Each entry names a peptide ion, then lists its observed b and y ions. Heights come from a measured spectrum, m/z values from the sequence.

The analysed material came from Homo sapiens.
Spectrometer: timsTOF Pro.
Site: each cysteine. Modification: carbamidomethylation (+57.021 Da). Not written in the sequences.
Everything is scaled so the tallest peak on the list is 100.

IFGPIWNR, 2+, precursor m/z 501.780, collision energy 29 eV
<pre>
- 289.162 ; intensité 35 y2
- 475.241 ; intensité 45 y3
- 588.325 ; intensité 33 y4
- 685.378 ; intensité 45 y5
- 742.399 ; intensité 100 y6
- 889.468 ; intensité 49 y7
</pre>

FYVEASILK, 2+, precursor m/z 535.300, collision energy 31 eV
<pre>
- 311.139 ; intensité 61 b2
- 410.207 ; intensité 97 b3
- 531.350 ; intensité 36 y5
- 539.250 ; intensité 49 b4
- 660.393 ; intensité 100 y6
- 759.461 ; intensité 75 y7
- 922.524 ; intensité 58 y8
</pre>

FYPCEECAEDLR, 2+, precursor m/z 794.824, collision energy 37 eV
<pre>
- 288.203 ; intensité 37 y2
- 403.230 ; intensité 56 y3
- 532.273 ; intensité 35 y4
- 603.310 ; intensité 56 y5
- 697.265 ; intensité 43 b5
- 763.340 ; intensité 73 y6
- 892.383 ; intensité 37 y7
- 1021.425 ; intensité 100 y8
- 1181.456 ; intensité 23 y9
- 1278.509 ; intensité 59 y10
</pre>

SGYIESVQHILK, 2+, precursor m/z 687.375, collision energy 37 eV
<pre>
- 260.197 ; intensité 52 y2
- 308.124 ; intensité 39 b3
- 373.281 ; intensité 43 y3
- 421.208 ; intensité 49 b4
- 510.340 ; intensité 71 y4
- 550.251 ; intensité 55 b5
- 638.398 ; intensité 69 y5
- 736.351 ; intensité 21 b7
- 737.467 ; intensité 31 y6
- 824.499 ; intensité 54 y7
- 953.541 ; intensité 100 y8
- 1066.625 ; intensité 34 y9
- 1114.553 ; intensité 41 b10
- 1227.637 ; intensité 27 b11
</pre>

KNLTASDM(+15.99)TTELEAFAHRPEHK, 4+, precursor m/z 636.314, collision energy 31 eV
<pre>
- 413.214 ; intensité 65 y3
- 439.208 ; intensité 76 b8^2
- 457.277 ; intensité 36 b4
- 510.267 ; intensité 81 y4
- 511.270 ; intensité 30 y8^2
- 528.314 ; intensité 36 b5
- 611.310 ; intensité 91 y10^2
- 666.368 ; intensité 36 y5
- 667.852 ; intensité 76 y11^2
- 730.373 ; intensité 55 b7
- 732.373 ; intensité 45 y12^2
- 803.427 ; intensité 71 y6
- 833.421 ; intensité 100 y14^2
- 834.893 ; intensité 61 b15^2
- 874.464 ; intensité 7 y7
- 877.408 ; intensité 36 b8
- 964.452 ; intensité 64 y16^2
- 1021.533 ; intensité 62 y8
</pre>

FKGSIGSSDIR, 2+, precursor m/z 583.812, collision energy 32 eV
<pre>
- 276.171 ; intensité 41 b2
- 288.203 ; intensité 49 y2
- 490.262 ; intensité 100 y4
- 634.315 ; intensité 39 y6
- 747.400 ; intensité 29 y7
- 834.432 ; intensité 44 y8
- 879.421 ; intensité 41 b9
- 891.453 ; intensité 90 y9
- 1019.548 ; intensité 38 y10
</pre>

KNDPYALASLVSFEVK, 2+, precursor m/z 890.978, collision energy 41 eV
<pre>
- 358.172 ; intensité 98 b3
- 522.292 ; intensité 84 y4
- 609.324 ; intensité 47 y5
- 618.288 ; intensité 89 b5
- 708.393 ; intensité 43 y6
- 802.409 ; intensité 100 b7
- 873.446 ; intensité 90 b8
- 908.509 ; intensité 70 y8
- 979.546 ; intensité 59 y9
- 1073.563 ; intensité 60 b10
- 1092.630 ; intensité 35 y10
- 1172.631 ; intensité 30 b11
- 1259.663 ; intensité 22 b12
- 1423.783 ; intensité 85 y13
- 1535.774 ; intensité 59 b14
</pre>

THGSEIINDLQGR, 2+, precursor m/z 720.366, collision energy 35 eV
<pre>
- 296.135 ; intensité 77 b3
- 360.199 ; intensité 83 y3
- 473.283 ; intensité 67 y4
- 512.210 ; intensité 100 b5
- 588.310 ; intensité 69 y5
- 625.294 ; intensité 43 b6
- 702.353 ; intensité 65 y6
- 738.378 ; intensité 66 b7
- 815.437 ; intensité 35 y7
- 852.421 ; intensité 32 b8
- 928.521 ; intensité 81 y8
- 967.448 ; intensité 63 b9
- 1144.596 ; intensité 97 y10
- 1201.617 ; intensité 55 y11
</pre>